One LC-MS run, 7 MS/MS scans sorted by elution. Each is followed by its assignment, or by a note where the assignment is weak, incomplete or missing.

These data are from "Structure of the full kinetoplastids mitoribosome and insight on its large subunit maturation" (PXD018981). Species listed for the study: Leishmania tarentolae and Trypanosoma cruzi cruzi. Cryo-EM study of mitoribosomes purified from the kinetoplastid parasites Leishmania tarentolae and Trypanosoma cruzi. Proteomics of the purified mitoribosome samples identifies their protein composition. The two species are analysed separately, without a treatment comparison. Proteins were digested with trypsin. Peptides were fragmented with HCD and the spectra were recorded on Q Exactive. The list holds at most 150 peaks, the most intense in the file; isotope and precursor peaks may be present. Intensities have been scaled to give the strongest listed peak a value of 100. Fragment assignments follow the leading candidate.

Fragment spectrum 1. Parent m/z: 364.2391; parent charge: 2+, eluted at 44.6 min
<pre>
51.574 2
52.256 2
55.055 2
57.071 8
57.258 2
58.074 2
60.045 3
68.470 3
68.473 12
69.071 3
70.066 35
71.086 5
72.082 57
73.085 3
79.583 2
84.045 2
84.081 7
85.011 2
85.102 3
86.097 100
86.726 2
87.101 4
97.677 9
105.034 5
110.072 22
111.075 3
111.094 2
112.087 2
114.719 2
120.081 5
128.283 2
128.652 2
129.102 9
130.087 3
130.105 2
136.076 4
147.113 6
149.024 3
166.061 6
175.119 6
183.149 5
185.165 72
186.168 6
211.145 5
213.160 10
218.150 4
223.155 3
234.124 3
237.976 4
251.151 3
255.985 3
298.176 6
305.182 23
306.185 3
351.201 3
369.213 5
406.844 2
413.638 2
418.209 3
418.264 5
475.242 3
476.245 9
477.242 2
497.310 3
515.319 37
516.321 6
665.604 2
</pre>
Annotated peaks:
y1: 147.113
y2: 218.150
y3: 305.182
y4: 418.264
y5: 515.319
b2: 213.160
y1-18: 129.102
y1-17: 130.087
y5-18: 497.310
a2: 185.165
IP-28 internal: 183.149
IP internal: 211.145
PLS internal: 298.176
PLSA internal: 369.213
imm(S): 60.045
imm(P): 70.066
imm(V): 72.082
imm(K-17): 84.081
imm(L/I): 86.097
imm(V) iso1: 73.085
imm(L/I) iso1: 87.101
y1-18 iso1: 130.105
a2 iso1: 186.168
y3 iso1: 306.185
y5 iso1: 516.321
Possible peptides:
#1 VIPLSAK, fair
#2 VIPISAK, speculative
Mass alone cannot separate the I and L versions.

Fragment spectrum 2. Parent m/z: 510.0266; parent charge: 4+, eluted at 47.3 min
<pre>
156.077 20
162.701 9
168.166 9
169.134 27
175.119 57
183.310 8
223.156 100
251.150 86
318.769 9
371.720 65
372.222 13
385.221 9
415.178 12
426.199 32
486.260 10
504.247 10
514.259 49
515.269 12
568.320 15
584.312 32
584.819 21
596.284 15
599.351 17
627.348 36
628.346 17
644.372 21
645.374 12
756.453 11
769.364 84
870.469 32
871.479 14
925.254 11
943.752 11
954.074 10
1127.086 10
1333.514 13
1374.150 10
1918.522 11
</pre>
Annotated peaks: none made
Possible peptides: unassigned

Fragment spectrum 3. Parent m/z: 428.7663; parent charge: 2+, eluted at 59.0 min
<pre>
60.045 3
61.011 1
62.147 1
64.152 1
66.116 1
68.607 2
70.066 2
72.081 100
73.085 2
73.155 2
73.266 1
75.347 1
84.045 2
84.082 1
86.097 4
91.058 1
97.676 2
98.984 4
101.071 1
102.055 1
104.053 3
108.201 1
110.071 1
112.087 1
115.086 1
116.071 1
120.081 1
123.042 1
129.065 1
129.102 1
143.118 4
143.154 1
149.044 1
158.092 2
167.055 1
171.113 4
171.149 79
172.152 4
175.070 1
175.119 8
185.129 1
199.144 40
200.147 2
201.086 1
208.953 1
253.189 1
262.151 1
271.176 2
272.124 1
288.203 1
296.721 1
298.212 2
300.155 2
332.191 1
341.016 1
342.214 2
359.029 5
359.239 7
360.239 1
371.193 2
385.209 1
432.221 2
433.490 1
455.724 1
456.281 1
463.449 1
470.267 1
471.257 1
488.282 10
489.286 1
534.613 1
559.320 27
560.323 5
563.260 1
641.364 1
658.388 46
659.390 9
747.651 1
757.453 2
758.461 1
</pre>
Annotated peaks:
y1: 175.119
y5: 559.320
y6: 658.388
y7: 757.453
b2: 199.144
b3: 298.212
y1-17: 158.092
y6-17: 641.364
a2: 171.149
GL-28 internal: 143.118
GL internal: 171.113
VDG internal: 272.124
VVDG internal: 371.193
VDGL internal: 385.209
imm(V): 72.081
imm(L/I): 86.097
imm(R-17): 112.087
imm(V) iso1: 73.085
a2 iso1: 172.152
b2 iso1: 200.147
y5 iso1: 560.323
y6 iso1: 659.390
y7 iso1: 758.461
Possible peptides:
#1 VVVDGLVR, tentative

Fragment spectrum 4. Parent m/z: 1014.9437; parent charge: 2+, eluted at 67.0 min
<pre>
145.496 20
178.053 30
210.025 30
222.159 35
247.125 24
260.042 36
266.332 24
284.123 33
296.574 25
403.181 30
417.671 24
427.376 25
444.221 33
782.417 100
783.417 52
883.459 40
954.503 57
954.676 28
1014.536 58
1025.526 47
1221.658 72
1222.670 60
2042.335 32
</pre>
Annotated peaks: none made
Possible peptides: no peptide assigned

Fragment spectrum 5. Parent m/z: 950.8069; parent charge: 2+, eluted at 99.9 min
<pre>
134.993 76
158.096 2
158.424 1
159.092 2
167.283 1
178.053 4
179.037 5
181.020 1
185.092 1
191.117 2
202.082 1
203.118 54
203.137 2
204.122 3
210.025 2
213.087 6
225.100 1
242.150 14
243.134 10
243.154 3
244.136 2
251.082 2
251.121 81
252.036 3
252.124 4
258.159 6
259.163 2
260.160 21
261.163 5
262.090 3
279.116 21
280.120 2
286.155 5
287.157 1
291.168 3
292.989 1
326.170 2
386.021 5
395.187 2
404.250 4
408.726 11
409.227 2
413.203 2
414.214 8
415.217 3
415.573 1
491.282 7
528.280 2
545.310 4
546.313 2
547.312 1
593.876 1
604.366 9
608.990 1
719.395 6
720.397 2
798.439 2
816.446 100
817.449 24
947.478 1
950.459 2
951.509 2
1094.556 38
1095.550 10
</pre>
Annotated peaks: none made
Possible peptides: unknown

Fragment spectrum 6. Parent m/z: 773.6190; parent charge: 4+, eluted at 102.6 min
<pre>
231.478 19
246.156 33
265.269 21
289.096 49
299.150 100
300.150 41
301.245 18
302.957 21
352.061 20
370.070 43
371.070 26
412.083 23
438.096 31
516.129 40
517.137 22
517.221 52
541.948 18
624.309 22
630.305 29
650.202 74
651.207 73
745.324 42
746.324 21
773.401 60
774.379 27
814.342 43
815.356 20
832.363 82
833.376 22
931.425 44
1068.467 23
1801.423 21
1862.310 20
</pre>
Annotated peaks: none made
Possible peptides: unassigned

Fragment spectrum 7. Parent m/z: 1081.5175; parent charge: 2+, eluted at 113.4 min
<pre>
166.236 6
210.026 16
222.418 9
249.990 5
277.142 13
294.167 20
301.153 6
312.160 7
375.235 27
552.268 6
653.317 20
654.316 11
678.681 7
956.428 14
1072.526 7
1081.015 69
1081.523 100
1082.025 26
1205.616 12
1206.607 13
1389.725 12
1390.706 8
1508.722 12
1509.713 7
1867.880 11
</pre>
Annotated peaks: none made
Possible peptides: not identified
Seems to contain ions of: HRPFDTSDASEFAPLDLSR/2 at m/z 1081.02, with b2 294.167, y3 375.235, b5 653.317, b8 956.428, y11 1205.616, y14 1508.722, y17 1867.880